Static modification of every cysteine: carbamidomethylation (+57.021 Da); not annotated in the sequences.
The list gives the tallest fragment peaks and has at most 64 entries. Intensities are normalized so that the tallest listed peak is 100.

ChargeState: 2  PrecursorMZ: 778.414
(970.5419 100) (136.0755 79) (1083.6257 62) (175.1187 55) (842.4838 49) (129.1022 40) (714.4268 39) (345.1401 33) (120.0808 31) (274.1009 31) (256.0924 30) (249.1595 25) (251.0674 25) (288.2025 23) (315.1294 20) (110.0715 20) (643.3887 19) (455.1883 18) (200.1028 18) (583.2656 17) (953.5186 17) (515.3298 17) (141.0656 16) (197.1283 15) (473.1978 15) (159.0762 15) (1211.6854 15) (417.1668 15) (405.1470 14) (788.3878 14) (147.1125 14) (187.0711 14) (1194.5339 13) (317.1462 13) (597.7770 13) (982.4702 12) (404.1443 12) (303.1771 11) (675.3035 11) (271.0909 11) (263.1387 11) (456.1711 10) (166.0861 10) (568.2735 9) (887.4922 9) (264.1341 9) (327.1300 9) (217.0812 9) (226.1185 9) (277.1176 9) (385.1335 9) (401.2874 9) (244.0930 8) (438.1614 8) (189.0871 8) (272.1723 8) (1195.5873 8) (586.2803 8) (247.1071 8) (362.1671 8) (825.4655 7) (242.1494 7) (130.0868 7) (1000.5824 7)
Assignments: 141.0656 -> b(2)-H2O; 159.0762 -> b(2); 175.1187 -> y(1); 187.0711 -> int. DA; 189.0871 -> int. TD-CO; 200.1028 -> int. AQ; 217.0812 -> int. TD; 242.1494 -> int. QI; 256.0924 -> b(3)-H2O; 274.1009 -> b(3); 288.2025 -> y(2); 315.1294 -> int. DAQ; 317.1462 -> a(4); 327.1300 -> b(4)-H2O; 345.1401 -> b(4); 401.2874 -> y(3); 455.1883 -> b(5)-H2O; 456.1711 -> b(5)-NH3; 473.1978 -> b(5); 515.3298 -> y(4); 568.2735 -> b(6)-H2O; 586.2803 -> b(6); 643.3887 -> y(5); 714.4268 -> y(6); 842.4838 -> y(7); 953.5186 -> y(8)-NH3; 970.5419 -> y(8); 1083.6257 -> y(9); 1211.6854 -> y(10)
Interpretation: GTDAQIQQAQNLIR
Probability correct: 99%
Mods: none
Formula: C64H110N22O23
Matched intensity: 57%
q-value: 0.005
Order taken from the database: G1-T2

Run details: Cleaved with trypsin. The instrument was Q Exactive, and the fragmentation method was HCD.